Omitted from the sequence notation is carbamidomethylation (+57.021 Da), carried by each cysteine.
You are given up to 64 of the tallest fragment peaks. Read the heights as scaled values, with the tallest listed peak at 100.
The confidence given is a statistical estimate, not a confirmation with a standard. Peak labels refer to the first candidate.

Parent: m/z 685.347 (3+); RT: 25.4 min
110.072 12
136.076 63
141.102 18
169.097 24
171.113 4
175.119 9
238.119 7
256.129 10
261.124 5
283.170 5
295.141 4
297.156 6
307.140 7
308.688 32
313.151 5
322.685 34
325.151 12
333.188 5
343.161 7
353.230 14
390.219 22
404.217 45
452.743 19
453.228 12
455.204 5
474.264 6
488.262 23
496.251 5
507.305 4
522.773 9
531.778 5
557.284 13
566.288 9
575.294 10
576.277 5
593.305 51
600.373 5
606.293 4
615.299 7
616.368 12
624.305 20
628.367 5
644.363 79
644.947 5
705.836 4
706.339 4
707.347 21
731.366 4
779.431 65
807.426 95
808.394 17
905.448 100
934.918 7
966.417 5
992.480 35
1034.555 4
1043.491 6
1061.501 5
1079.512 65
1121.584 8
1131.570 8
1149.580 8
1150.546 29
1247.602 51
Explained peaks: 175.119: y1, 333.188: y3, 496.251: y4, 593.305: y5, 297.156: y5(2+), 707.347: y6, 808.394: y7, 905.448: y8, 453.228: y8(2+), 992.480: y9, 1079.512: y10, 1150.546: y11, 1247.602: y12, 624.305: y12(2+), 705.836: y13(2+), 353.230: b3, 507.305: b5, 644.363: b6, 322.685: b6(2+), 807.426: b7, 404.217: b7(2+), 452.743: b8(2+), 488.262: b9(2+), 531.778: b10(2+), 1149.580: b11, 575.294: b11(2+), 731.366: b14(2+), 576.277: y5-NH3, 1061.501: y10-H2O, 522.773: b10-H2O(2+), 1131.570: b11-H2O, 566.288: b11-H2O(2+), 616.368: a6, 779.431: a7, 1121.584: a11, 141.102: int(PA-CO), 169.097: int(PA), 238.119: int(PAS-H2O), 256.129: int(PAS), 261.124: int(YP), 295.141: int(PTN-H2O), 313.151: int(PTN), 343.161: int(PASS), 455.204: int(PGHY), 110.072: imm. H, 136.076: imm. Y, 706.339: y13(2+) iso1
Candidate: PVRPGHYPASSPTNPYGTR (99%)
Mods: none
Intensity explained: 88%
Source protein: Kinesin heavy chain isoform 5A (KIF5A, Q12840)
Position in protein: 921-939
Observed mass: 2053.019 Da
Residues whose order the peaks leave open: P1-R3, P4-G5, G17-T18

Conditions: Sample species: Homo sapiens. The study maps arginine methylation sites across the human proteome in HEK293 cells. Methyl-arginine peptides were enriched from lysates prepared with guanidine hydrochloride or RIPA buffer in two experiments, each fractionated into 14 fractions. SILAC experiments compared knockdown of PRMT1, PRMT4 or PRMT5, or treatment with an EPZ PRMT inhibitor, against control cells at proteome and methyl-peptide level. Experimental condition: strain: HEK293; material: cells; fraction: 04. Proteolysis was carried out with trypsin. Fragmentation mode: HCD.